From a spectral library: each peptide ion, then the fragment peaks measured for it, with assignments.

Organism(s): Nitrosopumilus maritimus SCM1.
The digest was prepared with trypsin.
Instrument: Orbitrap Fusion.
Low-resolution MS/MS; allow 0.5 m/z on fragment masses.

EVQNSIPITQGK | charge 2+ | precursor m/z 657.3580
1085.6 : 56 <y10>
1069.5 : 29 <y10-NH3 13C>
1068.6 : 61 <y10-NH3>
958.6 : 79 <y9 13C>
957.6 : 211 <y9>
939.5 : 22 <y9-H2O>
844.5 : 50 <y8 13C>
843.5 : 135 <y8>
791.5 : 25
757.5 : 35 <y7 13C>
756.5 : 112 <y7>
653.3 : 30 <b6-H2O>
644.4 : 299 <y6 13C>
643.4 : 999 <y6>
635.4 : 27
626.4 : 53 <y6-NH3>
625.4 : 42 <y6-H2O>
590.3 : 26
558.3 : 59 <b5>
546.3 : 28 <y5>
543.3 : 26 <y10++>
540.3 : 118 <b5-H2O>
534.8 : 67
534.3 : 105 <y10-H2O++>
527.3 : 37
523.2 : 39
522.2 : 122
497.4 : 22
483.1 : 22
453.3 : 23 <b4-H2O>
440.3 : 28
434.2 : 44 <y4 13C>
433.3 : 170 <y4>
426.2 : 27
425.2 : 49
408.2 : 40
398.2 : 69
381.2 : 40
380.3 : 52
357.1 : 53 <b3>
339.2 : 102 <b3-H2O>
332.2 : 50 <y3>
330.2 : 36
322.2 : 24 <y6++>
315.2 : 32 <y3-NH3>
314.2 : 25
313.1 : 32
312.2 : 63
310.1 : 22
297.2 : 28
295.0 : 22
285.2 : 34
244.1 : 47
243.1 : 74
229.2 : 24 <b2>
228.1 : 26
211.1 : 72 <b2-H2O>
204.2 : 60 <y2>
202.2 : 27
201.1 : 141 <a2>
183.2 : 74
147.1 : 41 <y1>
130.1 : 23
129.1 : 48
Certainty: 99%

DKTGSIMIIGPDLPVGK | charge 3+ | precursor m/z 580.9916
998.6 : 101
997.5 : 262
941.5 : 80
940.5 : 112
910.4 : 77
909.4 : 179
896.6 : 182 <y9 13C>
895.6 : 278 <y9>
847.4 : 245 <b8 13C>
846.5 : 452 <b8>
829.4 : 83 <b8-H2O 13C>
828.5 : 132 <b8-H2O>
820.9 : 158
820.4 : 185
818.5 : 81
810.4 : 170
783.4 : 253 <y8 13C>
782.5 : 999 <y8>
778.5 : 120
777.5 : 477
735.5 : 89
734.4 : 205 <b7 13C>
733.4 : 600 <b7>
726.5 : 275 <y7 13C>
725.5 : 514 <y7>
718.5 : 88
717.4 : 127
716.4 : 85
715.4 : 152 <b7-H2O>
663.4 : 131
646.3 : 144
628.4 : 151 <y6>
611.4 : 76 <y6-NH3>
603.3 : 98 <b6 13C>
602.4 : 350 <b6>
585.4 : 86
584.3 : 125 <b6-H2O>
566.3 : 87
551.3 : 150
550.4 : 475
548.4 : 83 <b11-H2O++>
513.4 : 220 <y5>
472.3 : 79 <b5-NH3>
466.2 : 73
453.2 : 91
448.3 : 93 <y9++>
403.2 : 93
401.2 : 139 <y4 13C>
400.3 : 626 <y4>
391.8 : 73 <y8++>
383.2 : 78
382.3 : 74 <y4-H2O>
363.8 : 91
363.3 : 333 <y7++>
274.2 : 113
270.2 : 74
246.2 : 102
221.1 : 83
204.1 : 140 <y2>
199.2 : 101
187.1 : 75 <y2-NH3>
159.0 : 91
147.1 : 79 <y1>
136.1 : 639
Certainty: 99%

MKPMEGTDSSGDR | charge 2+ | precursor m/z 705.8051
1153.5 : 14
1153.0 : 20
1152.5 : 564
1152.0 : 37
1151.5 : 999 <y11>
1134.4 : 19
1133.5 : 18
1055.5 : 85
1055.0 : 11
1054.5 : 171 <y10>
978.4 : 10 <b9 13C>
977.4 : 24 <b9>
924.4 : 138 <y9 13C>
923.4 : 315 <y9>
905.4 : 35 <y9-H2O>
795.4 : 47
795.0 : 17
794.4 : 219 <y8>
737.3 : 25 <y7>
697.3 : 29
653.4 : 11
652.9 : 12
651.9 : 13
645.2 : 11
640.8 : 50
640.3 : 85 <y12++>
636.3 : 40 <y6>
631.9 : 16
631.3 : 42
600.3 : 12 <b5-NH3>
577.4 : 13
576.8 : 455
576.3 : 788 <y11++>
567.7 : 29
567.3 : 82 <y11-H2O++>
562.4 : 44
528.2 : 19
527.7 : 14
522.2 : 25 <y5 13C>
521.3 : 105 <y5>
514.2 : 23
471.2 : 11
434.3 : 20 <y4>
415.2 : 11
385.2 : 21
375.3 : 41
358.2 : 78
357.2 : 13
340.2 : 11
261.1 : 30
260.2 : 160 <b2>
254.2 : 14
243.1 : 28 <b2-NH3>
229.1 : 99
215.1 : 55
212.1 : 18
201.1 : 107
175.1 : 56 <y1>
167.1 : 14
153.1 : 42
130.1 : 27
129.1 : 575
Certainty: 99%